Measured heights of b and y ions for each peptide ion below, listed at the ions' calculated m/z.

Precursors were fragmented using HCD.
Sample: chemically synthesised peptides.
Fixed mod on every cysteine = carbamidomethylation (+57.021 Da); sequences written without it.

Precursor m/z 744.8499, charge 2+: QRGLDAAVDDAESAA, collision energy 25
161.092   24 y2
248.124   27 y3
356.690   8 b7^2+
377.167   7 y4
406.225   17 b8^2+
455.272   10 b4
463.738   6 b9^2+
521.252   100 b10^2+
556.770   59 b11^2+
570.299   24 b5
621.291   69 b12^2+
641.337   17 b6
664.807   56 b13^2+
700.326   35 b14^2+
712.374   40 b7
777.326   7 y8
811.442   66 b8
926.469   24 b9
1041.496   36 b10
1112.533   36 b11
1241.576   40 b12

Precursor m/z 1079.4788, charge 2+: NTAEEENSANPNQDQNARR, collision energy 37
175.119   77 y1
216.098   77 b2
287.135   26 b3
416.178   26 b4
516.300   22 y4
549.774   24 y9^2+
642.314   31 y11^2+
644.359   100 y5
742.851   36 y13^2+
871.894   53 y15^2+
1212.583   22 y10

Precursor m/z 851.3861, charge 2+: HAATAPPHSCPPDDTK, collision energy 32
147.113   3 y1
209.103   97 b2
248.160   24 y2
280.140   22 b3
381.188   17 b4
452.225   70 b5
549.278   7 b6
575.267   6 y5
625.777   15 y11^2+
672.320   70 y6
727.810   13 b14^2+
747.338   16 y14^2+
782.857   6 y15^2+
783.390   6 b8
832.351   16 y7
870.422   8 b9
919.383   13 y8
1030.452   12 b10
1056.442   18 y9
1153.494   23 y10
1250.547   100 y11
1321.584   17 y12
1422.632   9 y13
1493.669   30 y14
1564.706   7 y15

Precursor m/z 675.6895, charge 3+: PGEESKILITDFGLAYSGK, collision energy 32
147.113   79 y1
155.081   55 b2
204.134   29 y2
284.124   27 b3
291.166   46 y3
371.193   34 b7^2+
413.167   24 b4
427.735   28 b8^2+
454.230   44 y4
484.277   18 b9^2+
525.267   50 y5
592.314   51 b11^2+
628.294   52 b6
638.351   20 y6
694.359   20 b13^2+
695.372   100 y7
699.387   16 y13^2+
741.378   46 b7
842.441   69 y8
854.462   62 b8
957.468   56 y9
964.504   50 y18^2+
1058.515   81 y10
1171.599   18 y11
1284.683   22 y12

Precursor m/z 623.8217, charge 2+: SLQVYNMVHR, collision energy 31
175.119   20 y1
201.123   29 b2
312.178   17 y2
328.668   1 y5^2+
329.182   41 b3
410.200   2 y6^2+
411.246   10 y3
428.250   10 b4
459.734   2 y7^2+
523.764   17 y8^2+
542.287   12 y4
580.306   4 y9^2+
591.314   1 b5
656.330   32 y5
819.393   100 y6
836.397   1 b7
918.461   75 y7
1046.520   36 y8
1072.524   1 b9